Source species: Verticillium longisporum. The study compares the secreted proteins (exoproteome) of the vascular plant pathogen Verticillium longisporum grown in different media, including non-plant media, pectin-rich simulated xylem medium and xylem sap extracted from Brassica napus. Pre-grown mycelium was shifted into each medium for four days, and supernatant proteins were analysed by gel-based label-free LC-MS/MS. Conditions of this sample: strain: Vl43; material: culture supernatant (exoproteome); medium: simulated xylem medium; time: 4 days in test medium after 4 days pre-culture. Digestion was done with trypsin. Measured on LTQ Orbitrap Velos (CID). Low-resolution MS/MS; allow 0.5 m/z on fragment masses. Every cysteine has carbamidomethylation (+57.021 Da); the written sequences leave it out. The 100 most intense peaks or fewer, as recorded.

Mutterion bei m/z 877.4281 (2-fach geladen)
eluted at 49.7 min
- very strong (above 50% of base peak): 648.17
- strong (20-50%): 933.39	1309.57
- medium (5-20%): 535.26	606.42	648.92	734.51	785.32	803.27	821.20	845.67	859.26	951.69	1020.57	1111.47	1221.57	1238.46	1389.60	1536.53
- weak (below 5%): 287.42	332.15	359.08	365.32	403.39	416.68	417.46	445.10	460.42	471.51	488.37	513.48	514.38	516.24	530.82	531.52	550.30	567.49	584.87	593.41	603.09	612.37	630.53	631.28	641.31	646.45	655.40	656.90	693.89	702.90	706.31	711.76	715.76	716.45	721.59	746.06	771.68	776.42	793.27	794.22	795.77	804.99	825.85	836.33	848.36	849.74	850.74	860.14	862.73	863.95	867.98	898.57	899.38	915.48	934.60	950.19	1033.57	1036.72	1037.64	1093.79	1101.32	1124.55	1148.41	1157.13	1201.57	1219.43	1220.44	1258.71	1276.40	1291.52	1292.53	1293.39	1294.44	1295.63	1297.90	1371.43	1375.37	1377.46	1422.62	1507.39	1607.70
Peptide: IAFIAW[Dioxidation]SPDDAGIM[Oxidation]AK
Chance of being right: 90%
Modifications: dioxidation on W6 and oxidation on M14; Molecular formula: C79H120N18O25S; Theoretical neutral mass: 1752.8393 Da; Error: +1.4 ppm; Explained intensity: 42%; Order not shown by the fragments: I1-A2, G12-I13
What each peak is: y(3) (365.32) | b(5) (516.24) | y(5) (535.26) | y(6) (606.42) | y(12)^2+ (655.40) | y(13)^2+ (711.76) | b(6) (734.51) | y(14)^2+ (785.32) | a(7) (793.27) | b(7)-18 (803.27) | b(7) or y(15)^2+ (821.20) | y(8) (836.33) | y(9) (933.39) | y(10) (1020.57) | b(10) (1148.41) | b(11)-18 (1201.57) | b(11) (1219.43) | y(11)-17 (1221.57) | y(11) (1238.46) | y(12) (1309.57) | b(13) (1389.60) | y(13) (1422.62) | b(14) (1536.53) | b(15) (1607.70)